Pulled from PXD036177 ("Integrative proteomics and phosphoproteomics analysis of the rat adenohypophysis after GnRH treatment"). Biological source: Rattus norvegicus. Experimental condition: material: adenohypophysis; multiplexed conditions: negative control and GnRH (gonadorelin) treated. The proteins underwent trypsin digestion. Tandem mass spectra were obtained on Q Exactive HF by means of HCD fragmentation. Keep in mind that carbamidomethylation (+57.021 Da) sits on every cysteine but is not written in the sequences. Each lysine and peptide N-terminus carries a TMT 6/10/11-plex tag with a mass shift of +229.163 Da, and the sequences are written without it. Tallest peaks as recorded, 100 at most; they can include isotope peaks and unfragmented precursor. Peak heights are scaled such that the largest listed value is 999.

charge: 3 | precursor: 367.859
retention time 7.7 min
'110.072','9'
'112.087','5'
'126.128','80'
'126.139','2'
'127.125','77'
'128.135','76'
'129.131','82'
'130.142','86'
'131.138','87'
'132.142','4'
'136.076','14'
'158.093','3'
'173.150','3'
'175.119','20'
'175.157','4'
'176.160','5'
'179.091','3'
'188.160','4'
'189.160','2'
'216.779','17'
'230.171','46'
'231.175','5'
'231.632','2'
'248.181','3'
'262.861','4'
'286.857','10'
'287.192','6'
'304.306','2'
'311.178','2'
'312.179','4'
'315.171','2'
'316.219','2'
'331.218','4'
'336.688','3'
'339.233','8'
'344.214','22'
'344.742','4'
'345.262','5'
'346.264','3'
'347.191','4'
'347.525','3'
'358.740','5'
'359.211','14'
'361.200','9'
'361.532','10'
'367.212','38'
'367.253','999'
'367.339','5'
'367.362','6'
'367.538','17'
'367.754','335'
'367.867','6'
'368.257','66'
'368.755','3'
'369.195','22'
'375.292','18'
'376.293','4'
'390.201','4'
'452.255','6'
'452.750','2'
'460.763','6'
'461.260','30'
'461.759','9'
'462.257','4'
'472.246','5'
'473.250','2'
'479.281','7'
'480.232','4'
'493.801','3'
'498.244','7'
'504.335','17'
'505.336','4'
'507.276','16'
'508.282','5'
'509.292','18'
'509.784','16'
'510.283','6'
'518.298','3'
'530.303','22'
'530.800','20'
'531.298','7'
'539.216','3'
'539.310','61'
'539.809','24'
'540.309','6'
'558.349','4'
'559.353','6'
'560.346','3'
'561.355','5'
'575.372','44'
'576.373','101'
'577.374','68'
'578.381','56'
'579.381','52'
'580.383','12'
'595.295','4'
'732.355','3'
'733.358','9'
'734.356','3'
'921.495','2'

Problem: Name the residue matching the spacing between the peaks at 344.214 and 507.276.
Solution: The gap comes to 163.062. The residue that fits is tyrosine (Y), residue mass 163.063.

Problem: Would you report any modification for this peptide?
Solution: No, none.

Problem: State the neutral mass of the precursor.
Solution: Using (m/z − 1.00728) × 3, the mass is 1100.555 Da.

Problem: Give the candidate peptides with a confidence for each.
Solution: NYPEGHR - almost certain

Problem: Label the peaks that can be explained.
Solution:
mz,ion
110.072,immonium H
112.087,immonium R-NH3
126.128,reporter
127.125,reporter
128.135,reporter
129.131,reporter
130.142,reporter
131.138,reporter
132.142,reporter iso1
136.076,immonium Y
158.093,y1-NH3
175.119,y1
230.171,intact tag
231.175,intact tag iso1
312.179,y2
316.219,a1
344.214,b1
479.281,a2
480.232,y4-H2O
498.244,y4
507.276,b2
508.282,b2 iso1
595.295,y5

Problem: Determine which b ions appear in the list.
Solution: b1 and b2.

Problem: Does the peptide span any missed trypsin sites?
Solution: The peptide contains none.